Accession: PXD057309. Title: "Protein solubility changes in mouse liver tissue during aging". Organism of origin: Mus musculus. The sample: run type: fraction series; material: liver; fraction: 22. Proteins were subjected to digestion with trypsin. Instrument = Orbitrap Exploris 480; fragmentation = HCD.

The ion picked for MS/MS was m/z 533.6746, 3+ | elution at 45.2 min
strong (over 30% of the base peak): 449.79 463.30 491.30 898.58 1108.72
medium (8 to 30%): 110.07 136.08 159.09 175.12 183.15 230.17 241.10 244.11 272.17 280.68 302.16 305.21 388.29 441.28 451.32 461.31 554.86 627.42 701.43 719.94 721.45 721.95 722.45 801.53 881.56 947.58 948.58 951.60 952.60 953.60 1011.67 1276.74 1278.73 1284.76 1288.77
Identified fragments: 175.12 [y1 +R]; 272.17 [y2 +P]; 801.53 [y4 +PK(tmtpro)]; 898.58 [y5 +P]; 449.79 [y5++]; 1011.67 [y6 +L]; 1108.72 [y7 +P]; 554.86 [y7++]; 491.30 [b1 +(tmtpro)-W]; 701.43 [b3 +PL]; 881.56 [y5-NH3]; 441.28 [y5-NH3++]; 463.30 [a1]; 627.42 [int. PPK(tmtpro)]; 159.09 [immonium W]; 305.21 [cleaved tag]
Interpretation: (tmtpro)-WPLPPK(tmtpro)PR (99%)
Modifications: a TMTpro tag on the N-terminus and a TMTpro tag on K6; Chemical formula: C65[13C]14H125N15[15N]4O15; Matched intensity: 62%; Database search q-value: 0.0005; Protein match: Sentrin-specific protease 3 (Senp3, Q9EP97); Position in protein: 32-39; Protein's organism: Mus musculus; Observed mass: 1598.002 Da